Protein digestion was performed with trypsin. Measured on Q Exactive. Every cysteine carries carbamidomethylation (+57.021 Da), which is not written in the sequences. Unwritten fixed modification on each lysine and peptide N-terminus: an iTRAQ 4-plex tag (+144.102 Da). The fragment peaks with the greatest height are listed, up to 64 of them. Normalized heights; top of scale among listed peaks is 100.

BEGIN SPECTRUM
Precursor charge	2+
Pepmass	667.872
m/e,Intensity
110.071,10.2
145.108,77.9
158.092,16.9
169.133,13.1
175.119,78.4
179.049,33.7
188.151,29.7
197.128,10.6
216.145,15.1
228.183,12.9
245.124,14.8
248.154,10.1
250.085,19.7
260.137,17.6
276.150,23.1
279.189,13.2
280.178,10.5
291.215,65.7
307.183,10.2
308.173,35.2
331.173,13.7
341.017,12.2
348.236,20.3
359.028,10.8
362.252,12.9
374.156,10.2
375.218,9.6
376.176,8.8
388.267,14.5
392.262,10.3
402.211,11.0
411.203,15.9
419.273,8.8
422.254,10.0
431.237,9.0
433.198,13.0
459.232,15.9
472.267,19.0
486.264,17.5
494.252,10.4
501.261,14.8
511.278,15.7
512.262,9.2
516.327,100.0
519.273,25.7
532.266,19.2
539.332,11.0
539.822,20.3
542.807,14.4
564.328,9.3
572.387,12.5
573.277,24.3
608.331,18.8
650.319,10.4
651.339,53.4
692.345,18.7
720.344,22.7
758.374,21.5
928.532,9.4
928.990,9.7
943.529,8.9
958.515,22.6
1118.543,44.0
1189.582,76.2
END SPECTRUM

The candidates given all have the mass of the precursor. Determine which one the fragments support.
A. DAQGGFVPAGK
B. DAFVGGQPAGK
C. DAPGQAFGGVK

Answer: A (DAQGGFVPAGK). Number of matched b and y ions: 9 for A, 6 for B and 3 for C.

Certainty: 99%
Explained peaks: 291.215 (y1); 348.236 (y2); 419.273 (y3); 516.327 (y4); 260.137 (b1); 331.173 (b2); 459.232 (b3); 573.277 (b5); 720.344 (b6); 431.237 (a3); 692.345 (a6); 145.108 (tag ion)